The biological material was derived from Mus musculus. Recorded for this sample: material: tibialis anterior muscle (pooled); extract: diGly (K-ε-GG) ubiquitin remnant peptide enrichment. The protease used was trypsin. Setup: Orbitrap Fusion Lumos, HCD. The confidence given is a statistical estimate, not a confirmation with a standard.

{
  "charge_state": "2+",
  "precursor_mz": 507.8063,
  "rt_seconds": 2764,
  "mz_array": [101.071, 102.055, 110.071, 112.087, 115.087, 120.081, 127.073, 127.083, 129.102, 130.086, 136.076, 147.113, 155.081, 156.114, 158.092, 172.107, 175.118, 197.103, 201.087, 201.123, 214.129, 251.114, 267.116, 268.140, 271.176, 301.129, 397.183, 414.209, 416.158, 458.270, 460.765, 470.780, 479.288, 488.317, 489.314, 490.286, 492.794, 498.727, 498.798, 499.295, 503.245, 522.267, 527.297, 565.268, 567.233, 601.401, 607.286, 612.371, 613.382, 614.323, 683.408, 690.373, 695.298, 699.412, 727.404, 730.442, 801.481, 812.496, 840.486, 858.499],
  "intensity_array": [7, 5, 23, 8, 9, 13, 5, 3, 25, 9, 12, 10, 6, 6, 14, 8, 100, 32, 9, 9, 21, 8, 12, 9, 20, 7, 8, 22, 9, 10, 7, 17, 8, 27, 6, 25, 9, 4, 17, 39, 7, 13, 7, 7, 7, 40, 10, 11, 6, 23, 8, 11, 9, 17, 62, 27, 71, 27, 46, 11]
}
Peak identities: 175.12: y1; 801.48: y7; 727.40: b7; 840.49: b8; 601.40: y5; 499.30: p-NH3^2; 197.10: b2-NH3; 812.50: a8; 488.32: y4; 730.44: y6; 614.32: b6; 414.21: b4; 214.13: b2; 271.18: y2-NH3; 470.78: y8-NH3^2; 498.80: p-H2O^2; 699.41: a7; 158.09: y1-NH3; 268.14: b3-NH3; 201.09: int. AE; 201.12: int. LS; 397.18: b4-NH3; 479.29: y8^2; 112.09: R-NH3 immonium; 527.30: b5; 102.06: E immonium
Assignment: GRAELSLLR, near certain, 99%
Modifications: none; Monoisotopic mass: 1013.5982 Da; Protein match: Transmembrane anterior posterior transformation protein 1 (Tapt1, Q4VBD2); Position in protein: 61-69; Organism: Mus musculus